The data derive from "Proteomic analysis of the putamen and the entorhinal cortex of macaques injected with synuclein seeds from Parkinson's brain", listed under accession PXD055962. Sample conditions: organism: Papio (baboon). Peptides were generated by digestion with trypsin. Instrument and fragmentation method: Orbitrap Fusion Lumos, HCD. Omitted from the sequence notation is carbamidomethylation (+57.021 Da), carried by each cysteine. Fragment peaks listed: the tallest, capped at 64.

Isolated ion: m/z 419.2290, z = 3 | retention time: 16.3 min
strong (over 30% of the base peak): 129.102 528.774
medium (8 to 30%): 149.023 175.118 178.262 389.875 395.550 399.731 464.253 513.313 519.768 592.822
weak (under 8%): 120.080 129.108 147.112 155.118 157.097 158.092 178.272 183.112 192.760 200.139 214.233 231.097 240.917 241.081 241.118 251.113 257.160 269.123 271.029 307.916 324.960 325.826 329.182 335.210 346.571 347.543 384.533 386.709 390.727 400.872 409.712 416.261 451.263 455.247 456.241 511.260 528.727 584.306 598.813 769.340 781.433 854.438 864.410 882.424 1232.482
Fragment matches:
158.092 → y1-NH3
175.118 → y1
183.112 → b2-NH3
200.139 → b2
257.160 → y4²⁺
329.182 → b3
335.210 → y5²⁺
390.727 → y6-H2O²⁺
395.550 → y9³⁺
399.731 → y6²⁺
416.261 → y3
455.247 → y7-H2O²⁺
464.253 → y7²⁺
511.260 → ERPQ internal
513.313 → y4
519.768 → y8-H2O²⁺
528.774 → y8²⁺
584.306 → y9-NH3²⁺
592.822 → y9²⁺
781.433 → y6-NH3
Peptide call: AKEEERPQIR (very strong, 99%)
Chemical formula: C52H90N18O18; Error: -2.3 ppm; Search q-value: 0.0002